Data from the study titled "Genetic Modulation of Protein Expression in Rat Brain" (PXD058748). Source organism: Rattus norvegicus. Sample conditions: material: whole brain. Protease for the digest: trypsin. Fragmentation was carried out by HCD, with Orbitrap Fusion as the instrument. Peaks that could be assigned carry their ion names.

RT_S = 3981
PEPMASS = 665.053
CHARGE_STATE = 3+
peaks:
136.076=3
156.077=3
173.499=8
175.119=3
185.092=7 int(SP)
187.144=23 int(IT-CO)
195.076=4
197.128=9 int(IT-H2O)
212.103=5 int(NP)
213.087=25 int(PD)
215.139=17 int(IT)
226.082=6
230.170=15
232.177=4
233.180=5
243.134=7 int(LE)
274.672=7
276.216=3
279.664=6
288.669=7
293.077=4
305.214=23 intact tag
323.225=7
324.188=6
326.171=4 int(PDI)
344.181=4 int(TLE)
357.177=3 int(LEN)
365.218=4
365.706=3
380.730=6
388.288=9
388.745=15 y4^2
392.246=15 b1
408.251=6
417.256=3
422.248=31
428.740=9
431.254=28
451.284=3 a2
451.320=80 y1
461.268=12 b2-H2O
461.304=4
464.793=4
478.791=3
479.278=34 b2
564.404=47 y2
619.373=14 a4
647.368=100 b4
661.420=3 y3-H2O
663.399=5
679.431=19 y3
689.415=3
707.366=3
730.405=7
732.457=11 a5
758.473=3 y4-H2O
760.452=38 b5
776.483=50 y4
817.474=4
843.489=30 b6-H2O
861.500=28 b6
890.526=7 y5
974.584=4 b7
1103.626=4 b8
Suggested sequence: (tmtpro)-SSPAITLENPDIK(tmtpro)
Est. probability: 99%
Close rivals: n/a
PTMs: a TMTpro tag on the N-terminus and a TMTpro tag on K13
Monoisotopic mass: 1992.1389 Da
Bond coverage: 11 of 12
From protein: NADH-cytochrome b5 reductase 3 (Cyb5r3, P20070)
Residues: 30-42
Protein's organism: Rattus norvegicus
Residues whose order the peaks leave open: P3-A4